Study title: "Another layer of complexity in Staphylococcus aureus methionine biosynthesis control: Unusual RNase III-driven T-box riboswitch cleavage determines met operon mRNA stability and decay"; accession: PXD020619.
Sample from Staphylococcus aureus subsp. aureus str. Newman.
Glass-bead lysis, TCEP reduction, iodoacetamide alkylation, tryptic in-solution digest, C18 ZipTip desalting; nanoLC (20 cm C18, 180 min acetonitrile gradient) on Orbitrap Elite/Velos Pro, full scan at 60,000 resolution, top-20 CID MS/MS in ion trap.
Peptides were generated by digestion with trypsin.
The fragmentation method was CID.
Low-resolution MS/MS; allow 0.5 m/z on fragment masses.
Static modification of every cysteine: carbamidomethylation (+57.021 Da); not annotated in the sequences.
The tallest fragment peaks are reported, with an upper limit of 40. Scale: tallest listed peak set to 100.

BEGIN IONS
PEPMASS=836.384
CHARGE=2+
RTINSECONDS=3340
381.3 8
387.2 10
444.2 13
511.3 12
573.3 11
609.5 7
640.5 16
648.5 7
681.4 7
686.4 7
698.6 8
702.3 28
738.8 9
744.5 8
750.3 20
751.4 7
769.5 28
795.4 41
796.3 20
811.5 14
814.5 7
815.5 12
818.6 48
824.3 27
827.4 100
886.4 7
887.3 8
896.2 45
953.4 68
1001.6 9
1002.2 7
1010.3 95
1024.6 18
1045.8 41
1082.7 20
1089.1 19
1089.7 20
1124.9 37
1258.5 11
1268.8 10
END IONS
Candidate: QM[Oxidation]QGEEIAEEDLQK[Label:13C(6)15N(2)] [0.99]
Molecular formula: C61[13C]6H110N16[15N]2O29S | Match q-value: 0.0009 | Source protein: UPF0342 protein NWMN_1737 (NWMN_1737, A6QI27) | Species: Staphylococcus aureus
Assigned peaks: 387.2: b3-NH3, 444.2: b4-NH3, 511.3: y4, 573.3: b5-NH3, 640.5: y5, 702.3: b6-NH3, 769.5: y6, 814.5: b7-H2O, 815.5: b7-NH3, 827.4: prec-H2O++, 886.4: b8-NH3, 953.4: y8, 1082.7: y9, 1258.5: b11-H2O, 1268.8: y11